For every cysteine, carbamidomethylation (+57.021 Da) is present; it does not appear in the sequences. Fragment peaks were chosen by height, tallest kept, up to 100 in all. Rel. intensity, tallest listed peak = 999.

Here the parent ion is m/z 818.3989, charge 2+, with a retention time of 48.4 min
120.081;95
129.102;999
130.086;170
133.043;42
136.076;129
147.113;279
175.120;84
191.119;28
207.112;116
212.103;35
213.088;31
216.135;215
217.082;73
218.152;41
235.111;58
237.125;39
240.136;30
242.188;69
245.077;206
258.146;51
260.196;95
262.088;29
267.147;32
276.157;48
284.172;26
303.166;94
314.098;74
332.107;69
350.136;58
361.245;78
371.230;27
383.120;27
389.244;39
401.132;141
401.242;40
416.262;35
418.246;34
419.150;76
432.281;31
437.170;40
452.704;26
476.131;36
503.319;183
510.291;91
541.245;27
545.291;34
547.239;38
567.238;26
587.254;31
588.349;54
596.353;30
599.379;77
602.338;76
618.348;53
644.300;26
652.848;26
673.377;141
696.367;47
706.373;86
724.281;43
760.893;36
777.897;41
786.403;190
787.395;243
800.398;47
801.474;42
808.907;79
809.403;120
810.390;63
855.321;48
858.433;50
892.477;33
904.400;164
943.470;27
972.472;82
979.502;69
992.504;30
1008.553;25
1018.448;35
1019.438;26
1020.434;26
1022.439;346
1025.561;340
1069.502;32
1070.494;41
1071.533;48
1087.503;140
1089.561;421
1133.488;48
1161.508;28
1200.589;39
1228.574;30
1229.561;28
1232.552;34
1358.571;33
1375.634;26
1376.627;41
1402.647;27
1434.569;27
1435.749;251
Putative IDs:
#1 DESSKPNM(ox)IDAATLK: 99%
PTMs: oxidation on M8; Calculated monoisotopic mass: 1634.7822 Da; Cleavages seen: 11 of 14; Protein: Fibrinogen gamma chain (FGG, P02679); Protein's organism: Homo sapiens; Neutral mass: 1634.783 Da; Residues the ladder does not order: S4-K5, N7-I9
Explained peaks:
129.102  y1-18
1089.561  y10
1025.561  y10-64
147.113  y1
245.077  b2
786.403  precursor-64^2
503.319  y5
130.086  y1-17
401.132  b4-18
809.403  precursor-18^2
260.196  y2
303.166  internal SSK
361.245  y3
314.098  b3-18
217.082  a2
242.188  y2-18
332.107  b3
618.348  y6
1133.488  b10
1071.533  y10-18
696.367  y13^2
1376.627  b13
547.239  b5
760.893  y14^2
1018.448  b9
545.291  y10^2
1358.571  b13-18
587.254  internal PNM(ox)ID
432.281  y4
992.504  y9
652.848  y12^2
644.300  b6
567.238  b10^2

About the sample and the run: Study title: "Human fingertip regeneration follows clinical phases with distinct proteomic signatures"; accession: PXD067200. The sample derives from Homo sapiens. The sample: material: wound fluid; clinical group: fingertip amputation wound; treatment: silicone finger cap. Peptides were produced with trypsin as the protease. Which instrument? Q Exactive HF.